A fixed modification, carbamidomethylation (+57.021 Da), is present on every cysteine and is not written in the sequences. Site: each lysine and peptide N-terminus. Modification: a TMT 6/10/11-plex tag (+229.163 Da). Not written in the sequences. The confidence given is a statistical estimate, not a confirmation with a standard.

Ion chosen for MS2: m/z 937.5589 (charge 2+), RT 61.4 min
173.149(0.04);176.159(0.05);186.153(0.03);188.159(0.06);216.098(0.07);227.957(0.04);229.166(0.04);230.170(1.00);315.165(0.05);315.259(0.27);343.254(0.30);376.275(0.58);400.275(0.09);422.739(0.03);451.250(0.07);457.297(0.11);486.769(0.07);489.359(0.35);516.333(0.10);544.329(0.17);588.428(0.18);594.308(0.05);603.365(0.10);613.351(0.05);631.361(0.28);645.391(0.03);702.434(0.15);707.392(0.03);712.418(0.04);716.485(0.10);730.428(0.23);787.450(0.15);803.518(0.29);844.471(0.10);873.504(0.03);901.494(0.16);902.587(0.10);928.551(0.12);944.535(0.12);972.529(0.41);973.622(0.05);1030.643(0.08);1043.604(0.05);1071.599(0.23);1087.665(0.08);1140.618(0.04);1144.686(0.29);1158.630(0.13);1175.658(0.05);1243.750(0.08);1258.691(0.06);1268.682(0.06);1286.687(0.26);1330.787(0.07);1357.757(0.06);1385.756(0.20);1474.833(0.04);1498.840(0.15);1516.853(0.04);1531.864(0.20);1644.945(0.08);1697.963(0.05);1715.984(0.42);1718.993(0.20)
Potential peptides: {"IGGSSVGGGAVSQVIK": "99%"}
Modifications: only the fixed ones
Precursor error: -0.3 ppm
Bonds covered: 15 of 15
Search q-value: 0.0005
Neutral mass: 1873.103 Da
Cleavage: one end was not made by the enzyme
Peak assignments: y1 = 376.275; y2 = 489.359; y3 = 588.428; y4 = 716.485; y5 = 803.518; y6 = 902.587; y7 = 973.622; y8 = 1030.643; y9 = 1087.665; y10 = 1144.686; y11 = 1243.750; y12 = 1330.787; y14 = 1474.833; y15 = 1531.864; b1 = 343.254; b2 = 400.275; b3 = 457.297; b4 = 544.329; b5 = 631.361; b6 = 730.428; b7 = 787.450; b8 = 844.471; b9 = 901.494; b10 = 972.529; b11 = 1071.599; b12 = 1158.630; b13 = 1286.687; b14 = 1385.756; b15 = 1498.840; b5-H2O = 613.351; b6-H2O = 712.418; b12-H2O = 1140.618; b13-H2O = 1268.682; a1 = 315.259; a4 = 516.333; a5 = 603.365; a6 = 702.434; a9 = 873.504; a10 = 944.535; a11 = 1043.604; a13 = 1258.691; a14 = 1357.757; precursor-H2O++ = 928.551; internal SQ = 216.098; internal VSQ = 315.165; whole tag = 230.170

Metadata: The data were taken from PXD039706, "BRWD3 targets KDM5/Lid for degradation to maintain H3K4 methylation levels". The sample comes from Drosophila melanogaster. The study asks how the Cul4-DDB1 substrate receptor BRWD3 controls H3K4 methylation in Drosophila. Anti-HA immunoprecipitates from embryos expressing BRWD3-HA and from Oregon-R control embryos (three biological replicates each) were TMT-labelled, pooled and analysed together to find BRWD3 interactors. Sample details: material: embryos; time: 18-24 h after egg laying; extract: anti-HA immunoprecipitation; mixed conditions: BRWD3-HA IP and Oregon-R control IP, 3 replicates each. Proteolysis was carried out with trypsin. Fragmentation: HCD; instrument: Orbitrap Fusion.